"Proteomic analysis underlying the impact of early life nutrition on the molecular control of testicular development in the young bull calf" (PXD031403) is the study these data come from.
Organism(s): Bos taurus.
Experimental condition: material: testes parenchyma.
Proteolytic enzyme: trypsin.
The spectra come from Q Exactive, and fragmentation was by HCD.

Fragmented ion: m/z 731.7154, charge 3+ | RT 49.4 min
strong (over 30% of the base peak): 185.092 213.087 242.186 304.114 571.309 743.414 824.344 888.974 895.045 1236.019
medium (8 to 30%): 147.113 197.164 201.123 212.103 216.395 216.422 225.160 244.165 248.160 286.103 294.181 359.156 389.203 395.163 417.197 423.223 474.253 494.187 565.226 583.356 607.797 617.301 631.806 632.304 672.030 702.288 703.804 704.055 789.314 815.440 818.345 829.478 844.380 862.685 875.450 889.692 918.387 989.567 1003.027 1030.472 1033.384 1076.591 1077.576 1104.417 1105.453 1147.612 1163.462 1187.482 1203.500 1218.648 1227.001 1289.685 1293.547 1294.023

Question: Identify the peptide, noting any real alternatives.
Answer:
1. TSDIFGSPVAAASPTAHPNKPK	almost certain

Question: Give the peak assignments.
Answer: y1+ (147.113); y2+ (244.165); b3-H2O+ (286.103); b3+ (304.114); a4+ (389.203); b4+ (417.197); y5+ (583.356); y15++ (743.414); y17++ (815.440); y18++ (888.974); y20++ (1003.027); y10+ (1076.591); y11+ (1147.612); y12+ (1218.648); y13+ (1289.685)

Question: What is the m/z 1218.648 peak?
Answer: m/z: 1218.648 | Ion: y12+ | Description: the last 12 residues (AASPTAHPNKPK), charge 1+

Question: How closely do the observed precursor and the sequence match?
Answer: Calculated m/z: 731.7148; error: +0.8 ppm.

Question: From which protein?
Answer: Jupiter microtubule associated homolog 2 (JPT2, A0AAA9SSJ4), residues 115 to 136.